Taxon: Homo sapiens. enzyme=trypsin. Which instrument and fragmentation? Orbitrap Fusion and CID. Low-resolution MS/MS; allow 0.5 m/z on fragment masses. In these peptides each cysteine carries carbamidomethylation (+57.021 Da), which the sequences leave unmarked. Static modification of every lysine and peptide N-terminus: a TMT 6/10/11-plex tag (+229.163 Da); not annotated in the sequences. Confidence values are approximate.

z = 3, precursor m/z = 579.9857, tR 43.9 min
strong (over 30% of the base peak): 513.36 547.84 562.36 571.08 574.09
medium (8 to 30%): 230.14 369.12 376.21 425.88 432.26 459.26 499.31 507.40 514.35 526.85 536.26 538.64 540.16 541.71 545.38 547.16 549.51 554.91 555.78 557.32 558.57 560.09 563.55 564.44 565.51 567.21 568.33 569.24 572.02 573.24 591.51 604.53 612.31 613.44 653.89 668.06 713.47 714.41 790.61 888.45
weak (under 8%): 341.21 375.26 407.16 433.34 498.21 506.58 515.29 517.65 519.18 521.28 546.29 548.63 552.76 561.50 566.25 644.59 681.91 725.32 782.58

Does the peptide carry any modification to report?
No reportable modification.

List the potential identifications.
SDGHVYHTVHK [very high]

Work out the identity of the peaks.
376.21: y1
513.36: y2
612.31: y3
713.47: y4
425.88: y5(2+)
507.40: y6(2+)
557.32: y7(2+)
653.89: y9(2+)
432.26: b2
725.32: b5
888.45: b6
613.44: b9(2+)
681.91: b10(2+)
547.84: y7-18(2+)
554.91: b8-18(2+)
604.53: b9-18(2+)
574.09: prec-18(3+)
514.35: y2 iso1
714.41: y4 iso1

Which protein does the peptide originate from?
Sodium-dependent phosphate transporter 2 (SLC20A2, Q08357), residues 339 to 349.

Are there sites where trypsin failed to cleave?
No missed sites.

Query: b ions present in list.
b2, b5, b6, b9 and b10.

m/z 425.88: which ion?
mz=425.88; ion=y5(2+); description=the last 5 residues (HTVHK), charge 2+